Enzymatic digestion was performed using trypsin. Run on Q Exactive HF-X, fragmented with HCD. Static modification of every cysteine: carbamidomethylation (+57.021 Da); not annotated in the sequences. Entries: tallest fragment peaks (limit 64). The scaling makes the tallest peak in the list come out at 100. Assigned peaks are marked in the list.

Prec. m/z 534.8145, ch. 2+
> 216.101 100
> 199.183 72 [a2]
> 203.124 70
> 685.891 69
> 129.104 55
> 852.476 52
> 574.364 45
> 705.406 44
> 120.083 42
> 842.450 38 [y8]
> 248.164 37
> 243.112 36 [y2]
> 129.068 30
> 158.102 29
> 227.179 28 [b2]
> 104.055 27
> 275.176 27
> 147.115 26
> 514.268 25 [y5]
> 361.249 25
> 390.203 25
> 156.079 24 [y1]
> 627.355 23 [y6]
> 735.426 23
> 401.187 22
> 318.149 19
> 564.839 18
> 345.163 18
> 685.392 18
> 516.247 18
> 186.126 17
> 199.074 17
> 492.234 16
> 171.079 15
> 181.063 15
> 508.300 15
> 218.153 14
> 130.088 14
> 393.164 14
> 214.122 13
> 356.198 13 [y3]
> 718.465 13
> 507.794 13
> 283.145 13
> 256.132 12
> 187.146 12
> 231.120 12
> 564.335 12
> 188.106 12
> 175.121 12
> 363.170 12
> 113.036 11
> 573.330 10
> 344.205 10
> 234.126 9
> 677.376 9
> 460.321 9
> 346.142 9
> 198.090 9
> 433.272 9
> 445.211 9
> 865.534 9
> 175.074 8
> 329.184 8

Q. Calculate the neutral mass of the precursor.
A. Applying (m/z − 1.00728) × 2 yields 1067.614 Da.

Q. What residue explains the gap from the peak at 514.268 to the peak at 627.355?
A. It works out to 113.087, which fits leucine or isoleucine (L/I) (residue mass 113.084).

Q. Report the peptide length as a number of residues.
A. Length: 10 residues.

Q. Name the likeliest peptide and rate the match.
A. LLSQLSALSH, probability 0.99